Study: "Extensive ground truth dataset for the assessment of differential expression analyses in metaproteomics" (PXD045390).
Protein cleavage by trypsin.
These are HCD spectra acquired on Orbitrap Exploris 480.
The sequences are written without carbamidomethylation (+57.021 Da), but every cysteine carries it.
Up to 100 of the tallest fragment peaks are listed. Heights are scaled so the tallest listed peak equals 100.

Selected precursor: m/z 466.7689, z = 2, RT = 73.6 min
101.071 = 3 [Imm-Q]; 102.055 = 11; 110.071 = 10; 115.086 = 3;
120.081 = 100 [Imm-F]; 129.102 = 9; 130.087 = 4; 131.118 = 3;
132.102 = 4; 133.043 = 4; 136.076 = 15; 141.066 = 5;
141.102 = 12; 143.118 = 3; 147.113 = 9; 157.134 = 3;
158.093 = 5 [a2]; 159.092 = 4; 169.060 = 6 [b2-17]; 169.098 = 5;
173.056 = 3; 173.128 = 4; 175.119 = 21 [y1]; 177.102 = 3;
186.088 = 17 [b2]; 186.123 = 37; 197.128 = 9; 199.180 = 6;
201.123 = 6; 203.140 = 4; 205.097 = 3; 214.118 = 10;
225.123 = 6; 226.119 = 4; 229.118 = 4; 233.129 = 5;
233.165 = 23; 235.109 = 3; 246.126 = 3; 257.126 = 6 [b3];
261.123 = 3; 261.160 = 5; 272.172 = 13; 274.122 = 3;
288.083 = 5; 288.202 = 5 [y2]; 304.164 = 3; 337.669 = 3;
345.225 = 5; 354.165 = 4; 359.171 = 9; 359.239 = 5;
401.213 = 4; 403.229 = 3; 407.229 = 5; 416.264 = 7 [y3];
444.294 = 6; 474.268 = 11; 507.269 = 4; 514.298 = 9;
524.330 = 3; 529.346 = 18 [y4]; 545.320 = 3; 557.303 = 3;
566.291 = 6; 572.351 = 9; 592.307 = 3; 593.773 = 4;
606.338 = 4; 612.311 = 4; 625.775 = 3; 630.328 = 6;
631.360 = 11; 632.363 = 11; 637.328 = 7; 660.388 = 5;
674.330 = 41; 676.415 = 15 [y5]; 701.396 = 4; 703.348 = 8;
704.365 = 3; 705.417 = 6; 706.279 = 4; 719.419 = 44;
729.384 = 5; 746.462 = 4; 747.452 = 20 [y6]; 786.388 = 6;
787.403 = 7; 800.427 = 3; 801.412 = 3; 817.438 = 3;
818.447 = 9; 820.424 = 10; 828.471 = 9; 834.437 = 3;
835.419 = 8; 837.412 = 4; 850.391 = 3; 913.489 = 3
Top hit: ANAFLQLR (confident, 99%)
Modified residues: none
Calculated mass: 931.5240 Da
Explained intensity: 27%
Cleavages seen: 6 of 7
Species: Rhizobium johnstonii
Order taken from the database: A1-N2
Another precursor seems to contribute: NVFQVGIR/2 at m/z 466.77, with b2 214.118, y3 345.225, y4 444.294, y5 572.351, y6 719.419